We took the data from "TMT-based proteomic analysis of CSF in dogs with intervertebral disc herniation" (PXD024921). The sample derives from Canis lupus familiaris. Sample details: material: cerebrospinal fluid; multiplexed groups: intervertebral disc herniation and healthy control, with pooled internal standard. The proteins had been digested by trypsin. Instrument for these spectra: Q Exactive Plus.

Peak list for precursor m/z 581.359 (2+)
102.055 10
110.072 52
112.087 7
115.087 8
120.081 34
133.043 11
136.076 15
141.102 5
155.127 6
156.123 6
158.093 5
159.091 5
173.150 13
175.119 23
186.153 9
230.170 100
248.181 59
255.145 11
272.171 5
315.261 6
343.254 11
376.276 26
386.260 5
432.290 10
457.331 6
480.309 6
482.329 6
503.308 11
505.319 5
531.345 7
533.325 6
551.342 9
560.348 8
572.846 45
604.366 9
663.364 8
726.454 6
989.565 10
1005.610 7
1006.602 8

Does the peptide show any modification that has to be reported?
Yes, the peptide has a TMT 6/10/11-plex tag on the N-terminus.

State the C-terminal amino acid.
Residue: arginine (R).

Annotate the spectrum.
112.087 R-NH3 immonium, 120.081 F immonium, 158.093 y1-NH3+, 175.119 y1+, 230.170 intact tag, 255.145 y2-NH3+, 272.171 y2+, 315.261 a1+, 343.254 b1+, 482.329 b2-NH3+, 572.846 prec-NH3++, 663.364 y5+, 726.454 b4-NH3+

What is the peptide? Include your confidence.
(+229.16)-IRPFFPR
Confidence: 95%